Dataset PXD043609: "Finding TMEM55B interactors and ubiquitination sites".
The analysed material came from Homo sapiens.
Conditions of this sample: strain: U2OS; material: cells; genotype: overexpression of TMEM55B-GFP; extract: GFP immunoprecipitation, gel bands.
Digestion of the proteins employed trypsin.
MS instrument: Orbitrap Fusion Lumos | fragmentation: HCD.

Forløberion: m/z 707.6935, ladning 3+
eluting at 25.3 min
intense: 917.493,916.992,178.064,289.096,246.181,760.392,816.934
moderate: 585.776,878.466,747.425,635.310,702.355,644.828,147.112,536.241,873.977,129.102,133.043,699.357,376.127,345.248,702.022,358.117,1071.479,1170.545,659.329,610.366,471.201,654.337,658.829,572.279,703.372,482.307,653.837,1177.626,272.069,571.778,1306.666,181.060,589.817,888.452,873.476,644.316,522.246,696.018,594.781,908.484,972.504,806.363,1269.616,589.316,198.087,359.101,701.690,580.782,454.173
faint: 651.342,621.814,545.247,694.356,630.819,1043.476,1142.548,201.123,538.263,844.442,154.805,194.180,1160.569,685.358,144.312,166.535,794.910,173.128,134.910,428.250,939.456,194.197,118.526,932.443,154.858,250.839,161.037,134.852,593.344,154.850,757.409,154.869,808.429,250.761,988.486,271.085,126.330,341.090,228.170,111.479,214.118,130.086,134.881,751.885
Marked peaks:
147.112 y1+ +K
246.181 y2+ +V
345.248 y3+ +V
173.128 y3++
482.307 y4+ +H
610.366 y5+ +Q
747.425 y6+ +H
878.466 y7+ +M
1177.626 y9+ +GK[GG]
589.316 y9++
1306.666 y10+ +E
653.837 y10++
703.372 y11++ +V
760.392 y12++ +N
816.934 y13++ +I
873.476 y14++ +L
916.992 y15++ +S
289.096 b2+ +C[Carbamidomethyl]Q
376.127 b3+ +S
129.102 y1-H2O+
130.086 y1-NH3+
228.170 y2-H2O+
593.344 y5-NH3+
644.828 y10-H2O++
751.885 y12-NH3++
908.484 y15-NH3++
972.504 y16-NH3++
271.085 b2-H2O+
272.069 b2-NH3+
358.117 b3-H2O+
359.101 b3-NH3+
471.201 b4-H2O+
133.043 a1+
701.690 precursor-H2O+++
702.022 precursor-NH3+++
201.123 SL internal
214.118 NV internal
428.250 SLIN internal
589.817 y9++ iso1
654.337 y10++ iso1
702.355 precursor-NH3+++ iso1
873.977 y14++ iso1
917.493 y15++ iso1
Rank 1: C[Carbamidomethyl]QSLINVEGK[GG]MHQHVVK 99%
Calculated mass: 2120.0619 Da; Matched intensity: 59%; Bond coverage: 14 of 16; From protein: Type 1 phosphatidylinositol 4,5-bisphosphate 4-phosphatase (PIP4P1, Q86T03); Residues: 87-103; Protein's organism: Homo sapiens; Neutral mass: 2120.059 Da; Order not fixed by the main ion series: C1-Q2, G9-K10